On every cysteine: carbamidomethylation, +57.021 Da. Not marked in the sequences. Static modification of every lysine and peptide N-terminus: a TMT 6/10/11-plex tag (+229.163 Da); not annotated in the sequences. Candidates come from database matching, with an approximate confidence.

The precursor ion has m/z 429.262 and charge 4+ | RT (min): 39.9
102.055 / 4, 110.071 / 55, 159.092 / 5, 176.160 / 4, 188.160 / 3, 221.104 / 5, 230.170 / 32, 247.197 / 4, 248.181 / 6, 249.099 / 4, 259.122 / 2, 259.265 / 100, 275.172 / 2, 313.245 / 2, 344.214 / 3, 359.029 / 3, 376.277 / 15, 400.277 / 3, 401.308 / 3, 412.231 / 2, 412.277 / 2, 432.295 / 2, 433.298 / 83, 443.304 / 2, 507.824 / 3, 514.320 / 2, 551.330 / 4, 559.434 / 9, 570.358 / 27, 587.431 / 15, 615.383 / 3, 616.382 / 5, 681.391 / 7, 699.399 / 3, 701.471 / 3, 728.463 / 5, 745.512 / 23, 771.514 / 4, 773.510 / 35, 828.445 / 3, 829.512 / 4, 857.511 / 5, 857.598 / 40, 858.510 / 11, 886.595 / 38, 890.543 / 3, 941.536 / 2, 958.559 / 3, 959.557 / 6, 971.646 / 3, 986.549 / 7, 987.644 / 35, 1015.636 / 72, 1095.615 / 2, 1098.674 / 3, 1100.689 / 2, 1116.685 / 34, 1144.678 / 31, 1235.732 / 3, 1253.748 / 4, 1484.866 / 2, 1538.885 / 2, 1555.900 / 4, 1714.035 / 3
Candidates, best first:
#1 KWLEEHGK	confident, 99%
Modifications: only the fixed ones
Calculated mass: 1713.0182 Da
Matched intensity: 65%
Bond coverage: 7 of 7
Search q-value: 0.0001
Taxon: Bacillus subtilis
Peak assignments: 102.055: imm. E, 110.071: imm. H, 159.092: imm. W, 230.170: intact tag, 376.277: y1, 433.298: y2, 559.434: a1, 570.358: y3, 587.431: b1, 681.391: y4-H2O, 699.399: y4, 745.512: a2, 773.510: b2, 828.445: y5, 886.595: b3, 941.536: y6, 987.644: a4, 1015.636: b4, 1116.685: a5, 1144.678: b5, 1714.035: parent

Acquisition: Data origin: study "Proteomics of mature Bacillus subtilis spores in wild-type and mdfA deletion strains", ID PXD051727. In terms of species, the sample is from Bacillus subtilis PY79. Sample conditions: strain: PY79; material: mature spores; extract: high pH reversed-phase peptide fraction; fraction: 6. The protease used was trypsin. MS used: Orbitrap Fusion.